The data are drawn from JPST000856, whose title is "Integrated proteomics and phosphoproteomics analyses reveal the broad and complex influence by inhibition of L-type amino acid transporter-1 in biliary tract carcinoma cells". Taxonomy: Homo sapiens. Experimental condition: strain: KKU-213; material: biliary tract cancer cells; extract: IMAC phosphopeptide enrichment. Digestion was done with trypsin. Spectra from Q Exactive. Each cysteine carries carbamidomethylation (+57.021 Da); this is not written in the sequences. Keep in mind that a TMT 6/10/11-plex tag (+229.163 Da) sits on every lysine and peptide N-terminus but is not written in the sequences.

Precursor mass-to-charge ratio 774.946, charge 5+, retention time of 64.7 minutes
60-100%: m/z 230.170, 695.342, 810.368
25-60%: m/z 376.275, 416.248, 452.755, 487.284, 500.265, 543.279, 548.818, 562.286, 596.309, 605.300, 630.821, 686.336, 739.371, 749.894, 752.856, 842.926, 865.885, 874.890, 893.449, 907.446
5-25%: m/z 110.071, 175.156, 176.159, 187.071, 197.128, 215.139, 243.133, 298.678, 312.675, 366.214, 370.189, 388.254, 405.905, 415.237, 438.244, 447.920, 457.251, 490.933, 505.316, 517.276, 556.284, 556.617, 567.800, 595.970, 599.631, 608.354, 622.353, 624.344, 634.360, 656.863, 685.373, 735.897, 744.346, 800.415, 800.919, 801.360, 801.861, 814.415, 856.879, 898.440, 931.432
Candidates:
- WAHDKFS(+79.97)GEEGEIEDDES(+79.97)GTENREEK: likely, 80%
- WAHDKFS(+79.97)GEEGEIEDDESGT(+79.97)ENREEK: long shot, 20%
Protein match: Thyroid hormone receptor-associated protein 3 (THRAP3, Q9Y2W1)
Protein positions: 922-947
Protein's organism: Homo sapiens
Neutral mass: 3869.694 Da
Labelled peaks, taking the likeliest candidate: 230.170 intact tag | 695.342 y10-H3PO4(2+) | 810.368 y12-H3PO4(2+) | 596.309 y8(2+) | 907.446 b12-H3PO4(2+) | 752.856 y11-H3PO4(2+) | 874.890 y13-H3PO4(2+) | 630.821 y9-H3PO4(2+) | 739.371 b4 | 487.284 b2 | 548.818 b5(2+) | 452.755 y5(2+) | 749.894 b9-H3PO4(2+) | 376.275 y1 | 842.926 b11-H3PO4(2+) | 416.248 b1 | 656.863 b7-H3PO4(2+) | 110.071 imm. H | 370.189 b4(2+) | 814.415 b10-H3PO4(2+) | 505.316 y2 | 634.360 y3 | 622.353 b6(2+) | 366.214 b5(3+) | 931.432 y14-H3PO4(2+) | 624.344 b3 | 215.139 internal EI-CO | 517.276 y6(2+) | 685.373 b8-H3PO4(2+) | 312.675 b3(2+) | 187.071 internal GE | 415.237 b6(3+) | 567.800 y7(2+) | 388.254 a1 | 243.133 internal EI